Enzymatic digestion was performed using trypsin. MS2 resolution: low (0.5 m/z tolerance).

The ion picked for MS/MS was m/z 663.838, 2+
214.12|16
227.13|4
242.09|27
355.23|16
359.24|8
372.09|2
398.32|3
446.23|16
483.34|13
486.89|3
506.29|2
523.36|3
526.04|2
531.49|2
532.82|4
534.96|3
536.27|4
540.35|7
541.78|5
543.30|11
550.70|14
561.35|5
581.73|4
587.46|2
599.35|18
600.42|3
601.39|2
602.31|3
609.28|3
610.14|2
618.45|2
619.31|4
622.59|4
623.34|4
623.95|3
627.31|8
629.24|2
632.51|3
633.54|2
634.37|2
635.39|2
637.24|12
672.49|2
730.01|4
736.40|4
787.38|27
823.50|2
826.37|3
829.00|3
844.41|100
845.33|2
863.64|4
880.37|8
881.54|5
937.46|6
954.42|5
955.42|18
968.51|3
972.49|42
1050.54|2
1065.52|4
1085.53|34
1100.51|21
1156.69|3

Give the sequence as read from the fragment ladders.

Converting the precursor at m/z 663.838 (2+) to neutral mass gives 1325.661 Da.

For the y series, read from the C-terminus and start from water plus a proton (19.018):
y? 359.24: +340.22 = a gap (residues unknown)
y? 446.23: +86.99 = S
y? 561.35: +115.12 = D
y? 787.38: +226.03 = a gap that may be E + P, or L/I + L/I (this step gives no order)
y? 844.41: +57.03 = G
y? 972.49: +128.08 = K/Q
y? 1085.53: +113.04 = L/I
y? 1156.69: +71.16 = A
Intact peptide (MH+) less the final y ion: 169.98 = L/I with the terminal +57.02

Beginning at a proton (1.007), read the b ions from the N-terminus:
b2 242.09: +241.08 = a gap that may be K/Q + L/I (this step gives no order)
b3 355.23: +113.14 = L/I
b4 483.34: +128.11 = K/Q
b5 540.35: +57.01 = G
b? 968.51: +428.16 = a gap (residues unknown)
b? 1065.52: +97.01 = P
Remaining mass between the last b ion and MH+ - H2O: 243.14 = a gap that may be D + K/Q, or E + N, or G + W, or R + S (this step gives no order)

These steps get as far as [Carbamidomethyl]-LAL(K/Q)G<gap 226.03>DSP<gap 243.14>, leaving the gaps open. L stands for leucine or isoleucine, which have the same mass.

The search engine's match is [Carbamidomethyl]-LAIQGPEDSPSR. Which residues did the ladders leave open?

- PE: calculated 226.095, observed 226.03
- SR: calculated 243.133, observed 243.14
Whole peptide: calculated 1325.658 Da, measured 1325.661.

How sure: 85%
Matched peaks: 359.24 y3, 446.23 y4, 561.35 y5, 787.38 y7, 844.41 y8, 972.49 y9, 486.89 y9^2, 1085.53 y10, 1156.69 y11, 242.09 b2, 355.23 b3, 483.34 b4, 540.35 b5, 968.51 b9, 1065.52 b10, 826.37 y8-18, 954.42 y9-18, 955.42 y9-17, 523.36 b5-17, 619.31 b6-18, 214.12 a2, 543.30 y5-18 or y10^2, 845.33 y8 iso1